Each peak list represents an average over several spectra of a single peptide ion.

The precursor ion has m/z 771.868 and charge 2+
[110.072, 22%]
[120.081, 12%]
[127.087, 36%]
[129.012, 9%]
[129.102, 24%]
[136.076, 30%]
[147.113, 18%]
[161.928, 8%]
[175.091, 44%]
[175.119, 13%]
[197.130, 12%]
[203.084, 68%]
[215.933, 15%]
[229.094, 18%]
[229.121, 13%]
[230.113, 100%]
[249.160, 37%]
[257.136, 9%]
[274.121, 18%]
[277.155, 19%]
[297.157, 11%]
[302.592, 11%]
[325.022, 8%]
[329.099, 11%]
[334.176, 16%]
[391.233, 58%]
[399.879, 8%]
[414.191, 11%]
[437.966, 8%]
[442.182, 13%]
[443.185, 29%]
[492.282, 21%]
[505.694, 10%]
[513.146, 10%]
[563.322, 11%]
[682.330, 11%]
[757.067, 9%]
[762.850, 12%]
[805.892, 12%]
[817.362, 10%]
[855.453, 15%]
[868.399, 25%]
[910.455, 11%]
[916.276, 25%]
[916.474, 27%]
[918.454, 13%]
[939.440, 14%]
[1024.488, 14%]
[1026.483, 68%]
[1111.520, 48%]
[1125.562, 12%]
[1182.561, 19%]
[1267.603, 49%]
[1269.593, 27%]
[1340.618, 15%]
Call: AMASGVSAC[Carbamidomethyl]L[Dioxidation]ATPFK, very high
Mods: carbamidomethylation on C9 and dioxidation on L10; Molecular formula: C65H107N17O22S2; Theoretical neutral mass: 1541.7218 Da; Matched intensity: 41%
Peak identities:
147.11 y1
391.23 y3
492.28 y4
563.32 y5
868.40 y7
939.44 y8
1026.48 y9
1125.56 y10
1182.56 y11
1269.59 y12
1340.62 y13
203.08 b2
274.12 b3
129.10 y1-H2O
277.16 y2-NH3
817.36 b9-H2O
175.09 a2
762.85 precursor-H2O++
120.08 Imm-F

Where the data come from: Derived from Escherichia coli. Fragmentation technique: HCD.